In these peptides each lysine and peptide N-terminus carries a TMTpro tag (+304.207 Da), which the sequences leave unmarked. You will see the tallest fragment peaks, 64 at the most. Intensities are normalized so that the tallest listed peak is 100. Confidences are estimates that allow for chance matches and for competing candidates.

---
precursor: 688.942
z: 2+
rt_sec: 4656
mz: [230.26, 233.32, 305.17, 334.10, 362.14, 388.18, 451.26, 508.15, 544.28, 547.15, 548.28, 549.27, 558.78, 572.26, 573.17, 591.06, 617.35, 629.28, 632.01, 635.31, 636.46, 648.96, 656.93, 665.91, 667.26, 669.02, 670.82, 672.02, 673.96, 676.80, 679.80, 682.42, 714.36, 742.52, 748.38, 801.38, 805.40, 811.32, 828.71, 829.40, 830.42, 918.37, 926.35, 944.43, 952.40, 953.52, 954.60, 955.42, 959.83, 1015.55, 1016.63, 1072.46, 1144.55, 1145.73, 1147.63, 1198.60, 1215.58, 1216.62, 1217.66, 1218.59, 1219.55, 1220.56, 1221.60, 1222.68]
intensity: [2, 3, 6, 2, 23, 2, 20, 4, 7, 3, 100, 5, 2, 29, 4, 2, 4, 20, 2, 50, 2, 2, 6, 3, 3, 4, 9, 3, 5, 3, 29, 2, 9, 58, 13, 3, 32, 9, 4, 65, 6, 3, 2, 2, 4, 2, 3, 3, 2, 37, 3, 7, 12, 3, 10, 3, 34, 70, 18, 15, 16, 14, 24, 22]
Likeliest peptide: GPLGLSPK
Probability correct: 99%
Modifications: only the fixed ones
Chemical formula: C51[13C]14H111N11[15N]4O16
Cleavages seen: 6 of 7
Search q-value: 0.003
From protein: Large ribosomal subunit protein uL11 (RPL12, P30050)
Residues: 33-40
Taxon: Homo sapiens
Cleavage: one end was not made by the enzyme
Residues whose order the peaks leave open: P2-L3
Fragment annotation:
451.26	y_1
548.28	y_2
635.31	y_3
748.38	y_4
805.40	y_5
1015.55	y_7
362.14	b_1
572.26	b_3
629.28	b_4
742.52	b_5
829.40	b_6
926.35	b_7
617.35	y_3-H2O
811.32	b_6-H2O
334.10	a_1
544.28	a_3
714.36	a_5
801.38	a_6
679.80	precursor-H2O++
549.27	y_2 iso1
573.17	b_3 iso1
636.46	y_3 iso1
830.42	b_6 iso1
1016.63	y_7 iso1

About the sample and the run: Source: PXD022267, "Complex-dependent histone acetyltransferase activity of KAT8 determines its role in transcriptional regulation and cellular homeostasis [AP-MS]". organism=Homo sapiens. Conditions of this sample: strain: THP-1; material: cells, anti-FLAG immunoprecipitate; treatment: anti-FLAG pull-down; mixed bait: parental, FLAG-KANSL2, FLAG-KANSL3, FLAG-KAT8. Digestion: trypsin. Instrument used: Orbitrap Fusion Lumos. Fragmentation used: CID. Fragment masses are of low resolution, good to about 0.5 m/z.